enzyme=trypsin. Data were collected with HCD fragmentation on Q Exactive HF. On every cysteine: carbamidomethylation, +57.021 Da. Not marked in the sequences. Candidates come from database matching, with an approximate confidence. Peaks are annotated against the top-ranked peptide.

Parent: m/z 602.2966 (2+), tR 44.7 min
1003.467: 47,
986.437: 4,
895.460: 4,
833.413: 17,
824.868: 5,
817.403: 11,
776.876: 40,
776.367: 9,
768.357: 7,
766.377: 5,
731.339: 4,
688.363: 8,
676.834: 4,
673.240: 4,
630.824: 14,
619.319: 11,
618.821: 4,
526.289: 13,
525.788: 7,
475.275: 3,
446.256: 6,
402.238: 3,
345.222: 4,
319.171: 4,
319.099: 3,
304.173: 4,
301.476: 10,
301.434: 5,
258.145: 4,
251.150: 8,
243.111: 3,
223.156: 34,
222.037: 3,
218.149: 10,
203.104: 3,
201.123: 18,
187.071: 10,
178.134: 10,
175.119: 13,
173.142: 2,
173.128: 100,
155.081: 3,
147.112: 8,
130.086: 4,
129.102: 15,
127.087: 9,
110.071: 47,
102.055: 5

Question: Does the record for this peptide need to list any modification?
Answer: No, nothing to report.

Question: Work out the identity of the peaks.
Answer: 147.11 = y1 | 218.15 = y2 | 446.26 = y4 | 688.36 = y6 | 817.40 = y7 | 1003.47 = y9 | 201.12 = b2 | 258.15 = b3 | 986.44 = b9 | 129.10 = y1-H2O | 130.09 = y1-NH3 | 173.13 = a2 | 102.06 = Imm-E

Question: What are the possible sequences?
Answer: SIGEENQDIAK
Reliability: near certain, 99%

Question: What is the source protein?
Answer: Nestin (NES, I3LNY6), residues 991 to 1001 (not unique: other genes encoding it, 2).

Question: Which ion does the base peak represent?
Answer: The peak at m/z 173.128 is a2: the first 2 residues (SI), charge 1+, minus CO.